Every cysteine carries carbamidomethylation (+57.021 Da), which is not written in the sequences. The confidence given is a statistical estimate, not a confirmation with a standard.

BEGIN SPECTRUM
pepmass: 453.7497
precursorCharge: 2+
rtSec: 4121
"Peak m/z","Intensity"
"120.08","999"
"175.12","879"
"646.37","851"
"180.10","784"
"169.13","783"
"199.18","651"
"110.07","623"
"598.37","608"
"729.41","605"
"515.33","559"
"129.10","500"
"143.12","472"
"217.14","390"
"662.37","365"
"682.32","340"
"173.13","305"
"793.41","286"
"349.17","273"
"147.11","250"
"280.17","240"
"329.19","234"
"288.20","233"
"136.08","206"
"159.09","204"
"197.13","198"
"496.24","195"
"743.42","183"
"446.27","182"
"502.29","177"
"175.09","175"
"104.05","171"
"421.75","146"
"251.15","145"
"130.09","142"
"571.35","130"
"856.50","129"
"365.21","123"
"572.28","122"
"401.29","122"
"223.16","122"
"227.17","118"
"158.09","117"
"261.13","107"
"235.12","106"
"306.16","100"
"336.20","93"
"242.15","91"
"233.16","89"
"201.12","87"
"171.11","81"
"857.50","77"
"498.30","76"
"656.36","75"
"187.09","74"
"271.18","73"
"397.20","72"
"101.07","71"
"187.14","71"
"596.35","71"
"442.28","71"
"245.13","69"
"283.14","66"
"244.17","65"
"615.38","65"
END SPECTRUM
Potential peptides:
1) LM(ox)MNLLR, probability 0.50
2) LMM(ox)NLLR, probability 0.45
Positional isomers that this scan does not fully resolve.
Observed mass: 905.485 Da
Fragment ions (best match): {"y(1)": 175.12, "y(5)": 646.37, "y(6)-64": 729.41, "y(4)": 515.33, "y(6)": 793.41, "y(2)": 288.20, "b(2)-64": 197.13, "immonium M": 104.05, "p-64(2+)": 421.75, "y(6)-64(2+)": 365.21, "y(3)": 401.29, "y(1)-17": 158.09, "b(2)": 261.13, "y(2)-17": 271.18, "y(6)(2+)": 397.20}

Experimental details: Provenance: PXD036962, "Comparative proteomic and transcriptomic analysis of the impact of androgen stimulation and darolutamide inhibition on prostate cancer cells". Species: Homo sapiens. Experimental condition: strain: VCaP; material: prostate cancer cell line. The protein sample was treated with trypsin for digestion. Spectra from Q Exactive Plus, fragmentation method HCD.